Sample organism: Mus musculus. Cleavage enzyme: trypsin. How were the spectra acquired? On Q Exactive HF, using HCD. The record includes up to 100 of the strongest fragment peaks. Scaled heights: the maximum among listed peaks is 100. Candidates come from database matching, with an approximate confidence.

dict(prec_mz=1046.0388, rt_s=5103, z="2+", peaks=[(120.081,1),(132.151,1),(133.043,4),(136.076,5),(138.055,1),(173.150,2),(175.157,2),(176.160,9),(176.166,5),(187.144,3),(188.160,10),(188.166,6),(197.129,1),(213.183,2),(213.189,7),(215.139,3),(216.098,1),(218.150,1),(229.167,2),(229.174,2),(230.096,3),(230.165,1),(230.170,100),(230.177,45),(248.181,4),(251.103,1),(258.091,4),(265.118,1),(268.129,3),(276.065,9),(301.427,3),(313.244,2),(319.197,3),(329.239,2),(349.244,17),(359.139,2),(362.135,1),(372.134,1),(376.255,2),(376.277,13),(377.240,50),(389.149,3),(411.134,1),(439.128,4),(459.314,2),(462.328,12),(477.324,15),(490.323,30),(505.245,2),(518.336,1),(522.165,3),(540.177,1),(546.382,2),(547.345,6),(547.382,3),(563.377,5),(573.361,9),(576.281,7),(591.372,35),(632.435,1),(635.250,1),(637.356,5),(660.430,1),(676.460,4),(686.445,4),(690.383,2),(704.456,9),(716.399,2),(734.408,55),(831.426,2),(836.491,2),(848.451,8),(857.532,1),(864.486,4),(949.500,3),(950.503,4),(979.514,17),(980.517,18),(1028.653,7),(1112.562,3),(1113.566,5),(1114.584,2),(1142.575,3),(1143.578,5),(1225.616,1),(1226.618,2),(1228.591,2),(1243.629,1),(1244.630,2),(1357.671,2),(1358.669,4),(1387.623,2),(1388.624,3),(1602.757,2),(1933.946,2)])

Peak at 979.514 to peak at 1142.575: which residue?
The observed gap, 163.061, agrees with the residue mass of tyrosine (Y), 163.063.

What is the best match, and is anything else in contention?
1. [+229.1629]-FITIC[+57.0215]DYTNPC[+57.0215]TK[+229.1629] (confidence 0.99)

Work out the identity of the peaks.
imm. F at 120.08 | imm. C(cam) at 133.04 | imm. Y at 136.08 | int(IT-CO) at 187.14 | int(IT-H2O) at 197.13 | int(IT) at 215.14 | int(TN) at 216.10 | int(PC[+57.0215]-CO) at 230.10 | tag ion at 230.17 | int(PC[+57.0215]) at 258.09 | int(YT) at 265.12 | int(C[+57.0215]D) at 276.07 | a1 at 349.24 | int(PC[+57.0215]T) at 359.14 | int(NPC[+57.0215]) at 372.13 | y1 at 376.28 | b1 at 377.24 | int(IC[+57.0215]D) at 389.15 | int(C[+57.0215]DY) at 439.13 | y2-H2O at 459.31 | a2 at 462.33 | y2 at 477.32 | b2 at 490.32 | int(C[+57.0215]DYT) at 540.18 | a3 at 563.38 | b3-H2O at 573.36 | b3 at 591.37 | y3 at 637.36 | a4 at 676.46 | b4-H2O at 686.45 | b4 at 704.46 | y4-H2O at 716.40 | y4 at 734.41 | y5-NH3 at 831.43 | a5 at 836.49 | y5 at 848.45 | b5 at 864.49 | y6 at 949.50 | y6 isotope at 950.50 | b6 at 979.51 | b6 isotope at 980.52 | y7 at 1112.56 | a7 at 1114.58 | b7 at 1142.58 | b8-H2O at 1225.62 | b8 at 1243.63 | b9 at 1357.67 | y9 at 1387.62 | y9 isotope at 1388.62